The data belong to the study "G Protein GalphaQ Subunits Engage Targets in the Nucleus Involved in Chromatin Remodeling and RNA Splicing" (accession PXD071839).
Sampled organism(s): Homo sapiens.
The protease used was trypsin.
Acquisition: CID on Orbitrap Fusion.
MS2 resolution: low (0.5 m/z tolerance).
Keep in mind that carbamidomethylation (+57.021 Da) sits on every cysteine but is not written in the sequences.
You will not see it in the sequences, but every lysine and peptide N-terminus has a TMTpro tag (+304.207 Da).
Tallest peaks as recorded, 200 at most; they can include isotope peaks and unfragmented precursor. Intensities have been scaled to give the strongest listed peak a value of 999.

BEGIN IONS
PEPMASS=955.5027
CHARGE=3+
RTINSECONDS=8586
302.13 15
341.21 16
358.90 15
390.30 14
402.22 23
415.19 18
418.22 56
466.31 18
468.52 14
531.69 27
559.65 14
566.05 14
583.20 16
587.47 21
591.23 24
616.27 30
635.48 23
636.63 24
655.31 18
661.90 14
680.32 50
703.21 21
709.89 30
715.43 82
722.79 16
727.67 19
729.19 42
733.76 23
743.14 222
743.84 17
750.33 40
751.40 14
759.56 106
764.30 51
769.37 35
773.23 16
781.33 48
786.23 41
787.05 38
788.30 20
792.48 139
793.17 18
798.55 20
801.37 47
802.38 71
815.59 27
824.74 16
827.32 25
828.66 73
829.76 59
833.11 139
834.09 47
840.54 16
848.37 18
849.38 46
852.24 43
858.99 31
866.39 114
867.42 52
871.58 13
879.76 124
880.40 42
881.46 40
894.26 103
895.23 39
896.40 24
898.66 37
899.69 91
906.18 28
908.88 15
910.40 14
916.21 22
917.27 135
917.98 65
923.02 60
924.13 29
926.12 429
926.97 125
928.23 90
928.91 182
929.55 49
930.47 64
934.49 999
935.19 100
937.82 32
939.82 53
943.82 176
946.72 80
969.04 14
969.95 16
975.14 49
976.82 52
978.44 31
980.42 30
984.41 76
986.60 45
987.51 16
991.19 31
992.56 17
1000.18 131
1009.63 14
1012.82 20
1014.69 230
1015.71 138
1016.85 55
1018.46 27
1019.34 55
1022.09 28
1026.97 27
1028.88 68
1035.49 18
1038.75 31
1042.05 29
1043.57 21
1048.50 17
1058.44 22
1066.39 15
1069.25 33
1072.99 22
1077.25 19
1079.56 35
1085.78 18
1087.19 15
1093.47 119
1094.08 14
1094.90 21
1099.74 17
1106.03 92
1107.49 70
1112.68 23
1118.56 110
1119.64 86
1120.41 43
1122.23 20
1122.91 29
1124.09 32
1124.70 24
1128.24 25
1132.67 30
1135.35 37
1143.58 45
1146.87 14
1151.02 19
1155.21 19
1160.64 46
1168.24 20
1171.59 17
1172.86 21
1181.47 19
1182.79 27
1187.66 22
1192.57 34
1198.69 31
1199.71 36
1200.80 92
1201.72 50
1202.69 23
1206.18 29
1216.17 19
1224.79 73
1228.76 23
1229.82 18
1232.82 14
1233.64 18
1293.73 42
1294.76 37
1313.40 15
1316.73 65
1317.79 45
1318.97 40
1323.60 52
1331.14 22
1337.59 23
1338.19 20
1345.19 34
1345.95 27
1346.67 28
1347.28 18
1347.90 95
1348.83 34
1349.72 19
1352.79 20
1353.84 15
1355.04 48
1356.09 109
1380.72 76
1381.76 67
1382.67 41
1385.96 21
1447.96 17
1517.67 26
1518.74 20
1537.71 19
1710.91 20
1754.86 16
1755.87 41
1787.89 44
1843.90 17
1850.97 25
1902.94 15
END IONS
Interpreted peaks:
680.32: y6
866.39: y8
1380.72: y13
1517.67: y14
759.56: y14++
833.11: y15++
1850.97: y17
926.12: y17++
715.43: b4
828.66: b5
899.69: b6
1014.69: b7
1200.80: b9
1347.90: b10
743.14: b11++
879.76: b14++
943.82: b15++
1000.18: b16++
1093.47: b18++
1228.76: b21++
792.48: y7-NH3
1182.79: b9-H2O
934.49: b15-H2O++
867.42: y8 isotope
1015.71: b7 isotope
1201.72: b9 isotope
1348.83: b10 isotope
1381.76: y13 isotope
1518.74: y14 isotope
Peptide call: LIALLAN[+0.9840]GEFHSGEQLGETLGM[+15.9949]SR
Probability correct: 0.99
Calculated monoisotopic mass: 2863.4710 Da
Mass error: +5.3 ppm
Cleavages seen: 12 of 23
Protein match: Bifunctional ligase/repressor BirA (birA, P06709)
Protein positions: 10-33
Species: Escherichia coli
Precursor neutral mass: 2863.486 Da